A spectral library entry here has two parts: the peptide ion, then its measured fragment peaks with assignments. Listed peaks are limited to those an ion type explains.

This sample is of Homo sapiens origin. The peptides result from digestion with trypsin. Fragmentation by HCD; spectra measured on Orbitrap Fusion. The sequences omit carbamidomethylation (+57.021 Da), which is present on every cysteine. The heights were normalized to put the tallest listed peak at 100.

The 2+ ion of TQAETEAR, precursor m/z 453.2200
158.0918 8 y1-NH3
175.1193 28 y1
201.0866 4 internal AE
202.1183 3 a2
212.1010 3 b2-H2O
213.0864 5 b2-NH3
229.1286 5 y2-NH3
230.1132 23 b2
246.1563 25 y2
284.1254 4 b3-NH3
301.1489 3 b3
302.1328 5 internal AET
357.1845 2 y3-H2O
375.1985 8 y3
393.6918 6 y7-H2O(2+)
413.1711 5 b4-NH3
459.2201 2 y4-NH3
476.2460 29 y4
587.2796 6 y5-H2O
605.2904 22 y5
676.3271 100 y6
787.3596 18 y7-NH3
Certainty: firm

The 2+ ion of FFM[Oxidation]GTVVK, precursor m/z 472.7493
120.0810 100 Imm-F
129.1023 21 y1-H2O
130.0862 15 y1-NH3
147.1131 25 y1
215.1392 3 y4-NH3(2+)
228.1717 4 y2-H2O
240.1340 7 internal GTV-H2O
246.1817 24 y2
258.1448 4 internal GTV
267.1494 27 a2
288.1012 5 internal M[Oxidation]GT-H2O
295.1444 3 b2
306.1111 3 internal M[Oxidation]GT
345.2481 3 y3
367.2170 3 y7-CH4SO(2+)
378.1823 2 b3-CH4SO
399.2129 3 y7(2+)
405.1808 3 internal M[Oxidation]GTV
446.2993 9 y4
503.3193 19 y5
586.3575 27 y6-CH4SO
635.3193 3 b6-CH4SO
650.3555 23 y6
733.4254 17 y7-CH4SO
797.4188 10 y7
Certainty: firm

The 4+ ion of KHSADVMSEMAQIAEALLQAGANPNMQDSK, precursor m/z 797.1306
129.1018 23 y1-H2O
147.1121 20 y1
234.1452 13 y2
477.2271 13 y4
539.2595 16 b5
594.2637 22 b11(2+)
658.2924 46 b12(2+)
714.8300 12 b13(2+)
715.3326 17 b13(2+) M+1
750.3539 14 b14(2+)
814.8773 20 b15(2+)
815.3732 34 b15(2+) M+1
819.3635 100 y7
850.3939 44 b16(2+)
916.3713 24 y8-NH3
933.4182 30 y8
985.4246 38 b9
1004.4490 17 y9
1061.4642 35 y10
1132.5078 28 y11
1187.5288 20 b11
1243.5507 19 y12-NH3
1315.6007 15 b12
1373.6556 16 y13
Certainty: firm

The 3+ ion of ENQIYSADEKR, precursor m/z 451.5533
131.0819 9 internal SA-CO
136.0759 86 Imm-Y
158.0926 6 y1-NH3
159.0764 4 internal SA
175.1193 45 y1
207.6270 13 y3-H2O(2+)
216.6335 5 y3(2+)
223.1079 16 internal YS-CO
226.0825 36 b2-H2O
233.0927 7 internal YS-H2O
243.1089 13 internal NQ
244.0928 4 b2
249.1599 12 internal IY-CO
251.1018 5 internal YS
274.1458 6 y4(2+)
277.1548 3 internal IY
286.1871 3 y2-NH3
303.2140 29 y2
309.6653 10 y5(2+)
322.1409 5 internal YSA
353.1802 21 y6(2+)
354.1408 19 b3-H2O
372.1502 6 b3
414.2465 5 y3-H2O
415.2325 3 y3-NH3
425.7076 5 y7-H2O(2+)
426.2037 4 y7-NH3(2+)
432.2571 33 y3
434.7132 18 y7(2+)
529.2739 4 y4-H2O
530.2607 5 y4-NH3
546.7740 6 y9-NH3(2+)
547.2842 48 y4
601.3008 4 y5-NH3
618.3223 55 y5
687.3395 8 y6-H2O
705.3535 100 y6
850.4113 5 y7-H2O
868.4166 48 y7
981.4952 5 y8
Certainty: firm